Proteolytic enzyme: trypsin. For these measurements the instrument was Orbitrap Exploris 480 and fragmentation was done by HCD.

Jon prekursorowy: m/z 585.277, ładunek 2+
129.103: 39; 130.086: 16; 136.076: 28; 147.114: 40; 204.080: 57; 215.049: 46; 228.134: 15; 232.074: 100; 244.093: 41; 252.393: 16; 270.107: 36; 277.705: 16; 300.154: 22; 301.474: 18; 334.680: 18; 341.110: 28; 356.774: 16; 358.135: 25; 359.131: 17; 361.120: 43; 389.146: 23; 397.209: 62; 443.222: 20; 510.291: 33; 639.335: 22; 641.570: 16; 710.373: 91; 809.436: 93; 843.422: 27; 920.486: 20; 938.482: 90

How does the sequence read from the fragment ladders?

From precursor m/z 585.277 and charge 2+, the neutral mass comes to 1168.539 Da.

y ladder from the C-terminus, baseline water + proton = 19.018:
y1 147.114: +128.096 = K
y3 397.209: +250.095 = maybe S + Y; order not shown
y4 510.291: +113.082 = L/I
y5 639.335: +129.044 = E
y6 710.373: +71.038 = A
y7 809.436: +99.063 = V
y8 938.482: +129.046 = E
Whole peptide (MH+) minus the last y ion: 231.06 = maybe A + C(+57.02); order not shown

From the N-terminus, the b series, with one proton (1.007) as its origin:
b2 232.074: +231.067 = maybe A + C(+57.02); order not shown
b3 361.120: +129.046 = E

Sequence with mass gaps: <gap 231.067>EVAEL<gap 250.095>K. Mass does not tell L from I, so L stands for either.

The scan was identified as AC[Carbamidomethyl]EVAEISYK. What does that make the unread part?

Gap 231.067 -> AC[Carbamidomethyl] (231.068)
Gap 250.095 -> SY (250.095)
Calculated mass 1168.543 Da; observed 1168.539 Da.

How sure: 99%
Assignments:
129.103,y1-H2O
130.086,y1-NH3
136.076,immonium Y
147.114,y1
204.080,a2
232.074,b2
300.154,int(EVA)
361.120,b3
389.146,int(C[Carbamidomethyl]EV)
397.209,y3
510.291,y4
639.335,y5
710.373,y6
809.436,y7
938.482,y8